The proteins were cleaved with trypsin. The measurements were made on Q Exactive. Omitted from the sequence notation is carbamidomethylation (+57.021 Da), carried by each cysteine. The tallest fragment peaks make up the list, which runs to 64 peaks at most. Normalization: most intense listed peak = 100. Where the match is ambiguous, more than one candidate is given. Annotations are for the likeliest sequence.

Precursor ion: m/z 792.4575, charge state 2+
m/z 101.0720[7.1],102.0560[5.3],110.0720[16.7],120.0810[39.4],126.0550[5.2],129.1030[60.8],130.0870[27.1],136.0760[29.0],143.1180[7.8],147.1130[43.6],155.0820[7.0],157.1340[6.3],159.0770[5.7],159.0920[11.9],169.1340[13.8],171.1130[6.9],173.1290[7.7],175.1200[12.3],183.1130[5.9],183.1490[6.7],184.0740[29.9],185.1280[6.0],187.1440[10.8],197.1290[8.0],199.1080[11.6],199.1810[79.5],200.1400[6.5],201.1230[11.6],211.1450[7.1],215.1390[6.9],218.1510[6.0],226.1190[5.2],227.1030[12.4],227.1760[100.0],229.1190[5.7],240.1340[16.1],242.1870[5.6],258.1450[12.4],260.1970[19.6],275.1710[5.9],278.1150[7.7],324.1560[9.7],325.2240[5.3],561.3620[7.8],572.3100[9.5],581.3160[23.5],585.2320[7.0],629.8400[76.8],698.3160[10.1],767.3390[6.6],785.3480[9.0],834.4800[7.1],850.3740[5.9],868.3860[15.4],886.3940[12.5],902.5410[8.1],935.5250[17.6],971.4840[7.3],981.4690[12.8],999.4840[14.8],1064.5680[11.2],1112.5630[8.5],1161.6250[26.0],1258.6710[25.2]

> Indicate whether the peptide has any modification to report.
No modifications to list.

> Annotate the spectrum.
102.06 (imm(E)), 129.10 (y1-18), 130.09 (y1-17), 147.11 (y1), 169.13 (VP-28 internal), 173.13 (LS-28 internal), 183.11 (LS-18 internal), 187.14 (TL-28 internal), 197.13 (VP internal), 199.11 (PE-28 internal), 199.18 (a2), 201.12 (LS internal), 215.14 (TL internal), 227.10 (PE internal), 227.18 (b2), 242.19 (y2-18), 260.20 (y2), 324.16 (PPE internal), 561.36 (y5), 572.31 (y10-18^2), 581.32 (y10^2), 585.23 (PPETC internal), 629.84 (y11^2), 698.32 (PPETCL internal), 834.48 (y7), 935.53 (y8), 1064.57 (y9), 1161.63 (y10), 1258.67 (y11)

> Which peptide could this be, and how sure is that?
{"LLVPPETCLSTLLK": "99%"}

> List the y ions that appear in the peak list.
y1, y2, y5, y7, y8, y9, y10 and y11.

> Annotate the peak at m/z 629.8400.
At m/z 629.8400 the ion is y11^2, which denotes the last 11 residues (PPETCLSTLLK), charge 2+.

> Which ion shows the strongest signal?
m/z 227.1760: b2, the first 2 residues (LL), charge 1+.

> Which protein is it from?
Uncharacterized protein (NCU06940, Q7S0H6), residues 29 to 42.